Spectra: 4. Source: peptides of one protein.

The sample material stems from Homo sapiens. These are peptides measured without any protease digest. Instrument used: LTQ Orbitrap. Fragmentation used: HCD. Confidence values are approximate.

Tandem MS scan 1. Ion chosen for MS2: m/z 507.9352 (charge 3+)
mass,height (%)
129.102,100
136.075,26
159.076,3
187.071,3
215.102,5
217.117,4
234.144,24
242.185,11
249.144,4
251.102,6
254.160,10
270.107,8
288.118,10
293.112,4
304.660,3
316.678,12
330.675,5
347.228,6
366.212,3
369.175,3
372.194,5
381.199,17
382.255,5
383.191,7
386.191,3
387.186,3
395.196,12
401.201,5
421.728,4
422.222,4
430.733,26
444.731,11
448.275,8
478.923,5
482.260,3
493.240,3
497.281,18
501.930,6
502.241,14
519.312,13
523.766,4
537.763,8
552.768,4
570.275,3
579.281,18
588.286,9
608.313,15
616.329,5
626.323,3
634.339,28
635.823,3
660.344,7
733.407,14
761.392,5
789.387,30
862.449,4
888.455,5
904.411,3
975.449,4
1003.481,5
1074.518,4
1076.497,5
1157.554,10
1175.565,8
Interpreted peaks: {"y2 +KS": 234.144, "y3 +L": 347.228, "y4 +T": 448.275, "y5 +A": 519.312, "y6 +D": 634.339, "y7 +V": 733.407, "y8 +E": 862.449, "b2 +RP": 254.160, "b3 +K": 382.255, "b4 +D": 497.281, "b4(2+)": 249.144, "b5 +Y": 660.344, "b5(2+)": 330.675, "b6 +E": 789.387, "b6(2+)": 395.196, "b7 +V": 888.455, "b7(2+)": 444.731, "b8 +D": 1003.481, "b8(2+)": 502.241, "b9 +A": 1074.518, "b9(2+)": 537.763, "b10 +T": 1175.565, "b10(2+)": 588.286, "y2-NH3": 217.117, "y6-H2O": 616.329, "b6-H2O(2+)": 386.191, "b8-H2O(2+)": 493.240, "b10-H2O": 1157.554, "b10-H2O(2+)": 579.281, "b11-H2O(2+)": 635.823, "precursor-H2O(3+)": 501.930, "precursor(2+)": 761.392, "internal-DA-CO": 159.076, "internal-DA": 187.071, "internal-VD": 215.102, "internal-LK": 242.185, "internal-DAT-H2O": 270.107, "internal-DAT": 288.118, "internal-YE": 293.112, "internal-VDAT": 387.186, "internal-DATL": 401.201, "immonium Y": 136.075}
Sequence: RPKDYEVDATLKS (confidence 99%)

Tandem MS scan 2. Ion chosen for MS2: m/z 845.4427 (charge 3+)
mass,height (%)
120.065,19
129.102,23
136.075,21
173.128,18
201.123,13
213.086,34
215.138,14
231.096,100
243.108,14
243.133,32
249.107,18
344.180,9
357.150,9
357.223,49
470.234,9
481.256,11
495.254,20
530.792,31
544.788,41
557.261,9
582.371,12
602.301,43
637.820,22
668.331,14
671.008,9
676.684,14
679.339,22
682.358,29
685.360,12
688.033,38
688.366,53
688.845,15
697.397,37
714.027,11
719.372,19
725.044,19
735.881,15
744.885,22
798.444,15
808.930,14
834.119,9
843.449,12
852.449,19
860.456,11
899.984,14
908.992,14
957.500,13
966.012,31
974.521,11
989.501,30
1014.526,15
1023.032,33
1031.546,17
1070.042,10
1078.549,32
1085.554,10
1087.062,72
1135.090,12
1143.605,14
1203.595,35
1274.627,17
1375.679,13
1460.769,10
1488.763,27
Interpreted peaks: {"y1 +T": 120.065, "y2 +E": 249.107, "b2 +SL": 201.123, "b3 +R": 357.223, "b5 +PK": 582.371, "b6 +D": 697.397, "b7 +Y": 860.456, "b8 +E": 989.501, "b8(2+)": 495.254, "b9(2+) +V": 544.788, "b10 +D": 1203.595, "b10(2+)": 602.301, "b11 +A": 1274.627, "b11(2+)": 637.820, "b12 +T": 1375.679, "b13 +L": 1488.763, "b13(2+)": 744.885, "b14(2+) +K": 808.930, "b15(2+) +S": 852.449, "b16(2+) +L": 908.992, "b17(2+) +N": 966.012, "b18(2+) +N": 1023.032, "b19(2+) +Q": 1087.062, "b20(2+) +I": 1143.605, "y2-H2O": 231.096, "y3-H2O": 344.180, "b12-H2O(2+)": 679.339, "b13-H2O(2+)": 735.881, "b16-H2O(2+)": 899.984, "b17-NH3(2+)": 957.500, "b18-NH3(2+)": 1014.526, "b19-NH3(2+)": 1078.549, "b20-NH3(2+)": 1135.090, "a2": 173.128, "a13": 1460.769, "internal-TL": 215.138, "internal-NQ": 243.108, "internal-IE": 243.133, "internal-NNQ": 357.150, "internal-LNNQ": 470.234, "immonium Y": 136.075}
Sequence: SLRPKDYEVDATLKSLNNQIET (confidence 99%)

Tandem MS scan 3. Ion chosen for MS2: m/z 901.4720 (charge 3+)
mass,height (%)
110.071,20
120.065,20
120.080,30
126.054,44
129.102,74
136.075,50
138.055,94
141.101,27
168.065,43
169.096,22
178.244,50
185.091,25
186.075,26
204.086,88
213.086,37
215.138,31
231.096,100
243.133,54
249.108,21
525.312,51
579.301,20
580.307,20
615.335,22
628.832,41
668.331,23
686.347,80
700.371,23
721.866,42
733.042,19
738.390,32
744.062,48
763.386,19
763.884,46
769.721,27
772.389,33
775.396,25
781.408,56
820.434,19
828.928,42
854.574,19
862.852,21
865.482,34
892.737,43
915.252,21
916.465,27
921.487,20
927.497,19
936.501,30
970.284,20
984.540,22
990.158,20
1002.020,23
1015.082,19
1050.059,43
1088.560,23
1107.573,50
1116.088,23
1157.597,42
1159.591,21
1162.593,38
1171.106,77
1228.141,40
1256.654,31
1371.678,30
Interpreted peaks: {"y1 +T": 120.065, "y2 +E": 249.108, "b2 +AP": 169.096, "b5 +SLR": 525.312, "b8 +PKD": 865.482, "b10 +YE": 1157.597, "b10(2+)": 579.301, "b11 +V": 1256.654, "b11(2+)": 628.832, "b12 +D": 1371.678, "b12(2+)": 686.347, "b13(2+) +A": 721.866, "b14(2+) +T": 772.389, "b15(2+) +L": 828.928, "b17(2+) +KS": 936.501, "b19(2+) +LN": 1050.059, "b21(2+) +NQ": 1171.106, "y2-H2O": 231.096, "b14-H2O(2+)": 763.386, "b14-NH3(2+)": 763.884, "b17-H2O(2+)": 927.497, "b21-NH3(2+)": 1162.593, "a2": 141.101, "internal-PS": 185.091, "internal-TL": 215.138, "internal-IE": 243.133, "immonium Y": 136.075}
Sequence: APSLRPKDYEVDATLKSLNNQIET (confidence 99%)

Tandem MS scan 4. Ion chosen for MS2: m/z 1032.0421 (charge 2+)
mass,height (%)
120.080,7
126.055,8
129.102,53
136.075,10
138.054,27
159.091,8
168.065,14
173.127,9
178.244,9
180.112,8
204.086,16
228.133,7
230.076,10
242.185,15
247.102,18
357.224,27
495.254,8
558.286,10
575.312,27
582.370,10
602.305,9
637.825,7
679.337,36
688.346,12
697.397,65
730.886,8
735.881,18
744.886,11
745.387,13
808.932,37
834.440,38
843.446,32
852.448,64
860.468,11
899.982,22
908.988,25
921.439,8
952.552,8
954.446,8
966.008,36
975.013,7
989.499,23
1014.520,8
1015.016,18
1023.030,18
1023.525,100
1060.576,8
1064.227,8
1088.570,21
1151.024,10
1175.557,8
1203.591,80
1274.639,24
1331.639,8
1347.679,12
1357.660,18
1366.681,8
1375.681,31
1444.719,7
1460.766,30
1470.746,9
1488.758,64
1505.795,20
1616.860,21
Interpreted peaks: {"y2 +NN": 247.102, "y5 +KSL": 575.312, "y12": 1366.681, "b3 +SLR": 357.224, "b5 +PK": 582.370, "b6 +D": 697.397, "b7 +Y": 860.468, "b8 +E": 989.499, "b9 +V": 1088.570, "b10 +D": 1203.591, "b10(2+)": 602.305, "b11 +A": 1274.639, "b11(2+)": 637.825, "b12 +T": 1375.681, "b12(2+)": 688.346, "b13 +L": 1488.758, "b13(2+)": 744.886, "b14 +K": 1616.860, "b14(2+)": 808.932, "b15(2+) +S": 852.448, "b16(2+) +L": 908.988, "b17(2+) +N": 966.008, "y2-NH3": 230.076, "y5-NH3": 558.286, "b12-H2O": 1357.660, "b12-H2O(2+)": 679.337, "b13-H2O": 1470.746, "b13-H2O(2+)": 735.881, "b16-H2O(2+)": 899.982, "a2": 173.127, "a9": 1060.576, "a12": 1347.679, "a13": 1460.766, "precursor-H2O(2+)": 1023.030, "precursor-NH3(2+)": 1023.525, "internal-LN": 228.133, "internal-LK": 242.185, "immonium Y": 136.075, "b13(2+) iso1": 745.387}
Sequence: SLRPKDYEVDATLKSLNN (confidence 99%)

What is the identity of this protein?
Collagen alpha-2(I) chain (COL1A2, P08123).

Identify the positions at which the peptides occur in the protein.
APSLRPKDYEVDATLKSLNNQIET (1125-1148), SLRPKDYEVDATLKSLNN (1127-1144), SLRPKDYEVDATLKSLNNQIET (1127-1148), RPKDYEVDATLKS (1129-1141).

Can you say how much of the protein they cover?
They cover 2% of the protein, 24 of its 1366 residues.